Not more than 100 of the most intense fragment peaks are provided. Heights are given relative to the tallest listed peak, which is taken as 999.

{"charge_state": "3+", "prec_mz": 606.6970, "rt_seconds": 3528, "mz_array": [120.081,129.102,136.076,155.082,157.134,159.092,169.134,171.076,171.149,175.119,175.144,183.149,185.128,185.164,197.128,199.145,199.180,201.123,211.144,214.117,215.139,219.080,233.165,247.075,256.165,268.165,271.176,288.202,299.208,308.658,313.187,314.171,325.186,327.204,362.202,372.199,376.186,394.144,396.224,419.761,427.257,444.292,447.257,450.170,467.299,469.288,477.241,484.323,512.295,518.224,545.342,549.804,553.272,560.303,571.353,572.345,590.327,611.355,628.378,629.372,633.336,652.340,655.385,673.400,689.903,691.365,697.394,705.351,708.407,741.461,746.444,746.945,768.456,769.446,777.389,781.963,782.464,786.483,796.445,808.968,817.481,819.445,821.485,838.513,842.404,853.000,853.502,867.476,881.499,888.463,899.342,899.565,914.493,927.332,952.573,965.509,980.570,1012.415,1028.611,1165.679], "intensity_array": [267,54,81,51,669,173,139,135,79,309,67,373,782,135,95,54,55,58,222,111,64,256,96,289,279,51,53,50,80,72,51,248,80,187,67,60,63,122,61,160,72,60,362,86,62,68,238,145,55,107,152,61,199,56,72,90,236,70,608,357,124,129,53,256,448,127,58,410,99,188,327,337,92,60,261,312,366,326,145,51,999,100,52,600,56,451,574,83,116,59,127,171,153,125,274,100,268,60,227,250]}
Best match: IAAALGRPMVPIGSPVLR
Confidence in the match: 0.99
Other possibilities: none found
Calculated mass: 1817.0709 Da | Share of listed intensity explained: 57% | Backbone bonds with an ion: 14 of 17 | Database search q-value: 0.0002 | From protein: Uncharacterized protein Rv2047c (Rv2047c, P9WIH5) | Position in protein: 194-211 | Organism: Mycobacterium tuberculosis
Peaks accounted for:
* 817.481 = y16++
* 185.128 = b2
* 157.134 = a2
* 628.378 = y6
* 838.513 = y8
* 853.502 = a9
* 853.000 = y17++
* 689.903 = y13++
* 183.149 = int PI-CO
* 782.464 = y15++ iso1
* 629.372 = y6 iso1
* 746.945 = y14++ iso1
* 746.444 = y14++
* 781.963 = y15++
* 175.119 = y1
* 256.165 = b3
* 952.573 = a10
* 980.570 = b10
* 1165.679 = y11
* 211.144 = int PI
* 741.461 = y7
* 327.204 = b4
* 419.761 = y8++
* 484.323 = y4
* 169.134 = int VP-CO
* 881.499 = b9
* 214.117 = int AAA
* 197.128 = int VP
* 299.208 = a4
* 571.353 = y5
* 611.355 = y6-NH3
* 467.299 = y4-NH3
* 271.176 = y2-NH3
* 821.485 = y8-NH3
* 808.968 = y16-NH3++
* 268.165 = int PIG
* 313.187 = int AALG
* 288.202 = y2
Another precursor seems to contribute: AIEILQTGVIR (2+, m/z 606.87): b3 314.171, b4 427.257, y4 444.292, y5 545.342, y6 673.400, b7 769.446, y7 786.483, y8 899.565, y9 1028.611

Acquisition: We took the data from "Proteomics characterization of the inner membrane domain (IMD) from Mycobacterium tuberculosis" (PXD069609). The biological material was derived from Mycobacterium tuberculosis TBR27. Proteolysis: trypsin. The measurements were made on Q Exactive.